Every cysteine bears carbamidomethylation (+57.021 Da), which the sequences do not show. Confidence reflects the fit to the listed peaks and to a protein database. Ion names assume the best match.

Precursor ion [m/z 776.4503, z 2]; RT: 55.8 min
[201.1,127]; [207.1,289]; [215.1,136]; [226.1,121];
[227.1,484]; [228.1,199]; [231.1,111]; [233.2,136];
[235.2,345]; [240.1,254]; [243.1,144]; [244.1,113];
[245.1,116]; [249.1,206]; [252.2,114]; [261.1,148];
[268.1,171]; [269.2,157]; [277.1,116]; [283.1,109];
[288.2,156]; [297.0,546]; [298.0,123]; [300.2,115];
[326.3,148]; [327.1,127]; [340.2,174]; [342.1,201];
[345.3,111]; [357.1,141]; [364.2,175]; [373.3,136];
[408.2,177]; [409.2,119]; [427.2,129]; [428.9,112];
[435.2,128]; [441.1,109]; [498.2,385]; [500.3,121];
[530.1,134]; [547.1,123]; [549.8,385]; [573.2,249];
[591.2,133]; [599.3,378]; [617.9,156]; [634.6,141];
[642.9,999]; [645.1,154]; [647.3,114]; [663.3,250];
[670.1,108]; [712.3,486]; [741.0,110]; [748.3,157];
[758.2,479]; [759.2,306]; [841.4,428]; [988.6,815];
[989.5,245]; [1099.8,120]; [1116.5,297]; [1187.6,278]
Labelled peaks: a3 = 240.1 | b3 = 268.1 | y2 = 288.2 | a5 = 408.2 | y4 = 498.2 | b6-NH3 = 547.1 | y5 = 599.3 | y11 2+ = 642.9 | y6 = 712.3 | y7 = 841.4 | y8 = 988.6 | y8 isotope = 989.5 | y9 = 1116.5 | y10 = 1187.6
Best candidate: GPIPAQFEITPILR - 99%
Modified residues: none | Formula: C73H118N18O19 | Precursor error: +2.6 ppm | Share of listed intensity explained: 37% | Bond coverage: 9 of 13 | Protein match: Resolvase homolog YokA (yokA, O32006) | Location: 518-531 | Residues whose order the peaks leave open: G1-I3, P11-I12, L13-R14

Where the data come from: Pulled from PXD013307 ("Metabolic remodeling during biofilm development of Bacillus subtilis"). Species sampled: Bacillus subtilis subsp. subtilis NCIB 3610 = ATCC 6051 = DSM 10. Experimental condition: strain: NCIB 3610; material: pellicle biofilm cells; time: 32 h. The protein sample was treated with trypsin for digestion. The fragmentation method was HCD. Low-resolution MS/MS; allow 0.5 m/z on fragment masses.